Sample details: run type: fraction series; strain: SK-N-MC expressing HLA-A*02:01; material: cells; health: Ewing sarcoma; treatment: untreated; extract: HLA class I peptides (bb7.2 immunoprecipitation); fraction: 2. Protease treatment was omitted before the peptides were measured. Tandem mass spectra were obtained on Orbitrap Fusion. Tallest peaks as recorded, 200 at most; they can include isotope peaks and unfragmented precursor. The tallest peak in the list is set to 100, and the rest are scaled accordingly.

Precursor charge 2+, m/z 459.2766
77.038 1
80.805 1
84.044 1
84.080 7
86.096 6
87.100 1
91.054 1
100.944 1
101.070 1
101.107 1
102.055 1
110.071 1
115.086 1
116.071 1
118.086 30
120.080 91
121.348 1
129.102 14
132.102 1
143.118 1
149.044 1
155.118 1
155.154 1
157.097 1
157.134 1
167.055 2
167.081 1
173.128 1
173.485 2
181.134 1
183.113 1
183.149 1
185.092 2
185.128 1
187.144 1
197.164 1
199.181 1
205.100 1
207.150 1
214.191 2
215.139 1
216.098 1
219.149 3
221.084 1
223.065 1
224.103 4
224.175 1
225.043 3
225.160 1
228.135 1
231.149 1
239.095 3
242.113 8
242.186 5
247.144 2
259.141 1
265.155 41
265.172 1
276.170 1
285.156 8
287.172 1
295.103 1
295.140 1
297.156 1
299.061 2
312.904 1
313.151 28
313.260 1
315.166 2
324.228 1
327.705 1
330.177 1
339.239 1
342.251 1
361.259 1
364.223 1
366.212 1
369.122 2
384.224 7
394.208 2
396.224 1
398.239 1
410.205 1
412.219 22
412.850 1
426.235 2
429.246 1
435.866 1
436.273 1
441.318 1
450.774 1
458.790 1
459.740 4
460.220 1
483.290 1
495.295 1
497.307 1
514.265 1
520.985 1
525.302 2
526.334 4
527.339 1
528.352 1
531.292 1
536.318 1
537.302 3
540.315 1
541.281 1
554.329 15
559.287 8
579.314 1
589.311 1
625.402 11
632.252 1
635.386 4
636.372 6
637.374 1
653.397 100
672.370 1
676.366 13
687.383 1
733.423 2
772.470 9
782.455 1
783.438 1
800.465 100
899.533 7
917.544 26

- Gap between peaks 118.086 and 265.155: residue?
  A difference of 147.069 is observed; it matches phenylalanine (F), residue mass 147.068.

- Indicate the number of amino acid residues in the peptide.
  Its length is 9 residues.

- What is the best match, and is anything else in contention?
  KLPSGAVFV
Estimated confidence: 99%

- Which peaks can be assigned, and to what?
  118.086 -> y1 | 265.155 -> y2 | 364.223 -> y3 | 579.314 -> y6 | 676.366 -> y7 | 242.186 -> b2 | 339.239 -> b3 | 483.290 -> b5 | 554.329 -> b6 | 653.397 -> b7 | 800.465 -> b8 | 247.144 -> y2-H2O | 224.175 -> b2-H2O | 225.160 -> b2-NH3 | 536.318 -> b6-H2O | 537.302 -> b6-NH3 | 635.386 -> b7-H2O | 636.372 -> b7-NH3 | 782.455 -> b8-H2O | 783.438 -> b8-NH3 | 101.107 -> a1 | 214.191 -> a2 | 526.334 -> a6 | 625.402 -> a7 | 772.470 -> a8 | 917.544 -> p | 157.097 -> internal-PS-CO | 167.081 -> internal-PS-H2O | 185.092 -> internal-PS | 216.098 -> internal-SGA | 224.103 -> internal-PSG-H2O | 228.135 -> internal-GAV | 242.113 -> internal-PSG | 313.151 -> internal-PSGA | 315.166 -> internal-SGAV | 412.219 -> internal-PSGAV | 559.287 -> internal-PSGAVF | 84.080 -> imm K-NH3 | 86.096 -> imm L/I | 120.080 -> imm F | 87.100 -> imm L/I isotope | 527.339 -> a6 isotope | 637.374 -> b7-NH3 isotope

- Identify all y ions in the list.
  y1, y2, y3, y6 and y7.